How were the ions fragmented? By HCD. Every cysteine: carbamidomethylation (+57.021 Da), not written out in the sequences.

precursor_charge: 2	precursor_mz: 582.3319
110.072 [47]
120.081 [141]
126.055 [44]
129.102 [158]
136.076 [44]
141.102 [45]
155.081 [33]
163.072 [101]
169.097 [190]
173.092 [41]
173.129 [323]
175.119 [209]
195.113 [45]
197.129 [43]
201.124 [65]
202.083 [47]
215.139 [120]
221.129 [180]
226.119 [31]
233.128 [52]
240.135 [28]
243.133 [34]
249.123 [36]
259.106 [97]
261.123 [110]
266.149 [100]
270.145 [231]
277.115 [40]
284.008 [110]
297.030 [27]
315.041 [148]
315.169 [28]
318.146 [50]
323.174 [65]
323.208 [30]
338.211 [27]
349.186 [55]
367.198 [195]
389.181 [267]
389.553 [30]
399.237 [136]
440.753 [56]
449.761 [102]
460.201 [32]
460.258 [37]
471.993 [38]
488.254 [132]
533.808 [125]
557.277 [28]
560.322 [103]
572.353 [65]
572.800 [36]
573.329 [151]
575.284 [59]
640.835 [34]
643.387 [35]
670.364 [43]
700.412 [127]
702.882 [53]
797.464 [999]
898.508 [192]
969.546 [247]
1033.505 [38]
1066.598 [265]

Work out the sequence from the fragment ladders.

Precursor at m/z 582.3319 and 2+, hence neutral mass 1162.649 Da.

y series from the C-terminal end, starting value H2O + H+ (19.018):
y1 175.119: +156.101 = R
y? 572.353: +397.234 = an open gap
y? 643.387: +71.034 = A
y? 700.412: +57.025 = G
y? 797.464: +97.052 = P
y? 898.508: +101.044 = T
y? 969.546: +71.038 = A
y? 1066.598: +97.052 = P
Whole peptide (MH+) minus the last y ion: 97.06 = P

b series, N-terminal residue first, counted from a proton (1.007):
b2 195.113: +194.106 = a mass that would fit P + P
b3 266.149: +71.036 = A
b4 367.198: +101.049 = T

Sequence with mass gaps: PPATPGA<gap 397.234>R.

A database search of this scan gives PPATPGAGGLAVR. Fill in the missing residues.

Gap 397.234 -> GGLAV (397.233)
The whole peptide comes to 1162.646 Da, against 1162.649 measured.

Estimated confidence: high, 99%
Fragment assignments:
mz,ion
141.102,PA-CO internal
155.081,PG internal
169.097,PA internal
173.092,AT internal
175.119,y1+
195.113,b2+
226.119,PGA internal
266.149,b3+
270.145,PAT internal
349.186,b4-H2O+
367.198,b4+
399.237,y9++
440.753,y10-H2O++
449.761,y10++
533.808,y12++
572.353,y6+
573.329,precursor-H2O++
643.387,y7+
700.412,y8+
797.464,y9+
898.508,y10+
969.546,y11+
1066.598,y12+